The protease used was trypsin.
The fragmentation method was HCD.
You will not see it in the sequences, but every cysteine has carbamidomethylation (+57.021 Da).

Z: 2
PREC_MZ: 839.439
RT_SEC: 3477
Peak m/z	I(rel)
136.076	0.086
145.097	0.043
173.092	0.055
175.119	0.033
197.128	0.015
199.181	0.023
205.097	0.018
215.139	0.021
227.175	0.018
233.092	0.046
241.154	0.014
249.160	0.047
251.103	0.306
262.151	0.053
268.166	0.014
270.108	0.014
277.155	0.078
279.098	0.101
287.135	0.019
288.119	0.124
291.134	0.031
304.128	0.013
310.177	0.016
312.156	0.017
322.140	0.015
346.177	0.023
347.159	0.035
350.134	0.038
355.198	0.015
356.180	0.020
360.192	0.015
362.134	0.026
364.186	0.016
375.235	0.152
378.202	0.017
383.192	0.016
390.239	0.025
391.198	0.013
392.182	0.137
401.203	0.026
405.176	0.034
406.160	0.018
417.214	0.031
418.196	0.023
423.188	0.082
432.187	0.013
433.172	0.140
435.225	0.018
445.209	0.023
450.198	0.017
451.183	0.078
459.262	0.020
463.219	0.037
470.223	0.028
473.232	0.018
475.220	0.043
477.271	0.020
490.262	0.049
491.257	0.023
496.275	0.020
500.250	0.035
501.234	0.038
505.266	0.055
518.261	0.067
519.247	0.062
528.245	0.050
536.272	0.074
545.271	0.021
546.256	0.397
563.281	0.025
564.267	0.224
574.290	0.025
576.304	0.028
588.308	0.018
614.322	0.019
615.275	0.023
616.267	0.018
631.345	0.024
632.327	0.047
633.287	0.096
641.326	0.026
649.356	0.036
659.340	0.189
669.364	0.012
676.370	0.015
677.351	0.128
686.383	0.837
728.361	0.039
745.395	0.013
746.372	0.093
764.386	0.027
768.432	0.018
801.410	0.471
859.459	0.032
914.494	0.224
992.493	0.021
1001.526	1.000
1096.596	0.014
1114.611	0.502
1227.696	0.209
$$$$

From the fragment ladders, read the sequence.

A neutral mass of 1676.863 Da follows from the precursor at m/z 839.439 with charge 2+.

y series, C-terminal end first, starting from the mass of water plus a proton (19.018):
y1 175.119: +156.101 = R
y2 262.151: +87.032 = S
y3 375.235: +113.084 = L/I
y4 490.262: +115.027 = D
y6 686.383: +196.121 = a gap consistent with P + V
y7 801.410: +115.027 = D
y8 914.494: +113.084 = L/I
y9 1001.526: +87.032 = S
y10 1114.611: +113.085 = L/I
y11 1227.696: +113.085 = L/I
Last y ion to whole peptide (MH+): 450.17 = a gap, left open

In the b series, reading runs from the N-terminus and begins at a proton (1.007):
b2 173.092: +172.085 = a gap consistent with A + T
b3 288.119: +115.027 = a mass that would fit D
b4 451.183: +163.064 = Y
b5 564.267: +113.084 = L/I
b6 677.351: +113.084 = L/I
b7 764.386: +87.035 = S
b9 992.493: +228.107 = a gap consistent with D + L/I, or E + V, or M + P

What the steps support is <gap 172.085><gap 115.027>YLLSLD<gap 196.121>DLSR; they leave the rest open. Each L may be isoleucine.

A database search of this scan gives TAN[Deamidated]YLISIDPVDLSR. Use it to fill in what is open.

172.085 Da is TA, whose residues add up to 172.085.
115.027 Da is N[Deamidated], whose residues add up to 115.027.
196.121 Da is PV, whose residues add up to 196.121.
Whole peptide: calculated 1676.862 Da, measured 1676.863.

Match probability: 0.99
Interpreted peaks: 175.119 y1, 262.151 y2, 375.235 y3, 490.262 y4, 686.383 y6, 801.410 y7, 914.494 y8, 1001.526 y9, 1114.611 y10, 1227.696 y11, 173.092 b2, 288.119 b3, 451.183 b4, 564.267 b5, 677.351 b6, 764.386 b7, 992.493 b9, 473.232 y4-NH3, 1096.596 y10-H2O, 270.108 b3-H2O, 433.172 b4-H2O, 546.256 b5-H2O, 659.340 b6-H2O, 746.372 b7-H2O, 859.459 b8-H2O, 145.097 a2, 423.188 a4, 536.272 a5, 649.356 a6, 197.128 PV internal, 199.181 LI-CO internal, 227.175 LI internal, 249.160 YL-CO internal, 251.103 N[Deamidated]Y-CO internal, 277.155 YL internal, 279.098 N[Deamidated]Y internal, 312.156 DPV internal, 350.134 AN[Deamidated]Y internal, 390.239 YLI internal, 392.182 N[Deamidated]YL internal, 463.219 AN[Deamidated]YL internal, 477.271 YLIS internal, 505.266 N[Deamidated]YLI internal, 136.076 Imm-Y